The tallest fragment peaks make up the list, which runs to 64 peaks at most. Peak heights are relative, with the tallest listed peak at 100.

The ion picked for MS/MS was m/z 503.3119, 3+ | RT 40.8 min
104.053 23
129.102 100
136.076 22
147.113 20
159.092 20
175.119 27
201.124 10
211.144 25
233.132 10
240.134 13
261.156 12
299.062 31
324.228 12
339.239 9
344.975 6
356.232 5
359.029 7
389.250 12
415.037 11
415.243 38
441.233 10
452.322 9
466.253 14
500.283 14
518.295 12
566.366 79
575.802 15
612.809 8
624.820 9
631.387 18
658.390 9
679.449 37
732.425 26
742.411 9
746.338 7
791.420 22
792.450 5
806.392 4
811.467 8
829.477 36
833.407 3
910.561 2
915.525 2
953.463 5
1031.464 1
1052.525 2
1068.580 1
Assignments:
* 129.102 = y1-H2O
* 147.113 = y1
* 211.144 = int PL
* 261.156 = y2
* 324.228 = int PLI
* 339.239 = int LKP
* 356.232 = b4
* 389.250 = y3
* 415.243 = y7^2
* 441.233 = int PTLE
* 452.322 = int LKPL
* 500.283 = y4-H2O
* 518.295 = y4
* 566.366 = b6
* 679.449 = b7
* 732.425 = y6
* 811.467 = y7-H2O
* 829.477 = y7
ID: GGLKPLIPTLEKNK
Chance of being right: 99%
Close rivals: none
Elemental formula: C69H122N18O19
Monoisotopic mass: 1506.9134 Da
Explained intensity: 59%
Cleavages seen: 8 of 13
Protein: Pumilio homolog 3 (Pum3, Q8BKS9)
Protein positions: 619-632
Taxon: Mus musculus
Measured neutral mass: 1506.914 Da
Order not fixed by the main ion series: G1-K4, P5-L6, T9-L10

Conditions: The sample was prepared from Mus musculus. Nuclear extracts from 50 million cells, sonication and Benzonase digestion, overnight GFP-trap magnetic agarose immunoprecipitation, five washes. Experimental condition: material: nuclear extract; extract: GFP-trap immunoprecipitate. Proteins were cut into peptides with trypsin. Fragmentation by HCD; spectra measured on Q Exactive HF-X.